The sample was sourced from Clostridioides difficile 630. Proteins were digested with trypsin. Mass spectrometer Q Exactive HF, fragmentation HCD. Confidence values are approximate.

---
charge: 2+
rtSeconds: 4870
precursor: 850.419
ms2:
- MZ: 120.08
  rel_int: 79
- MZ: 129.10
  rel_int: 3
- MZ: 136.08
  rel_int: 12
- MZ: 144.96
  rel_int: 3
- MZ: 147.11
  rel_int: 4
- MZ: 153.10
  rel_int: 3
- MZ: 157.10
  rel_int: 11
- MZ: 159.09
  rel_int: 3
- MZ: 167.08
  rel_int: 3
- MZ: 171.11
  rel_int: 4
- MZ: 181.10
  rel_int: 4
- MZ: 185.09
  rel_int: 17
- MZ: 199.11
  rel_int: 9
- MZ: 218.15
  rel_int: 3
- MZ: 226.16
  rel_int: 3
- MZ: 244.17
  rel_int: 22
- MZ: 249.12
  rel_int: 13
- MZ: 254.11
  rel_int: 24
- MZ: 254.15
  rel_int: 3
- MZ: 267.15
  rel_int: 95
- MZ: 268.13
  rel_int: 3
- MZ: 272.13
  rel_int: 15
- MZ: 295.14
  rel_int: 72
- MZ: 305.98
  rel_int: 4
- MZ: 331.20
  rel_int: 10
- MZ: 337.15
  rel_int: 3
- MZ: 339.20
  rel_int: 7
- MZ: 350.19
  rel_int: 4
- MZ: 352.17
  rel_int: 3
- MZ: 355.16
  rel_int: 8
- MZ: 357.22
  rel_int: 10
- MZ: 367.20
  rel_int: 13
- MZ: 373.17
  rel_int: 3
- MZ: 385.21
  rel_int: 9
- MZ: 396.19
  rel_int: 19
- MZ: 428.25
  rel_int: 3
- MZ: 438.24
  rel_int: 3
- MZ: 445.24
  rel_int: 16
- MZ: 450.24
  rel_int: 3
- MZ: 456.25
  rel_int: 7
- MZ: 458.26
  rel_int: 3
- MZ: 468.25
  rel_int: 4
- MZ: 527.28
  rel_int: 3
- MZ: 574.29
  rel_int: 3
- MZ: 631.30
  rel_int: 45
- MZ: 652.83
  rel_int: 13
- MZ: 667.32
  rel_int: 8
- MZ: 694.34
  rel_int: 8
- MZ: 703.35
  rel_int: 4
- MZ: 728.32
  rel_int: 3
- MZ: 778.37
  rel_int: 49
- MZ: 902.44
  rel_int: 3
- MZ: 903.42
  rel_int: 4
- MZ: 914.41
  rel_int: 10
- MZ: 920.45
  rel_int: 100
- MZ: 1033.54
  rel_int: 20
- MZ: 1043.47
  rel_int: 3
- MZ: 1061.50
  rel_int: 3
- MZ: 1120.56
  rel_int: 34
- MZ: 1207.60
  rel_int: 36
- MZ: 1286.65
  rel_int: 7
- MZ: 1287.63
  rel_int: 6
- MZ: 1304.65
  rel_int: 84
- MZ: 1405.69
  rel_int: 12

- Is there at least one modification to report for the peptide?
  No, none.

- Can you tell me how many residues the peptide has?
  The peptide has 16 residues.

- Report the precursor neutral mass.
  1698.823 Da, which is the difference m/z − 1.00728 multiplied by 2.

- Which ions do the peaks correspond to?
  y9 = 920.45, a2 = 267.15, y13 = 1304.65, immonium F = 120.08, b2 = 295.14, y7 = 778.37, y6 = 631.30, y12 = 1207.60, y11 = 1120.56, int. PSS-H2O = 254.11, y2 = 244.17, y10 = 1033.54, b3 = 396.19, int. PS = 185.09, y4 = 445.24, int. PSS = 272.13, y13 2+ = 652.83, int. FT = 249.12, y14 = 1405.69, int. PS-CO = 157.10, y3 = 331.20, int. TP = 199.11, int. PSSI = 385.21, y14-H2O 2+ = 694.34, b6 = 667.32, int. PSSIA = 456.25, y13-H2O = 1286.65, y13-NH3 = 1287.63, y14 2+ = 703.35, y9-NH3 = 903.42, int. TP-CO = 171.11, y1 = 147.11, int. TP-H2O = 181.10, int. PSSIAA = 527.28, int. TPSS = 373.17, y9-H2O = 902.44, int. PS-H2O = 167.08, y1-H2O = 129.10, y5 = 574.29, y2-H2O = 226.16

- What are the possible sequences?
  1) FFTPSSIAAFGENSPK (confidence 99%)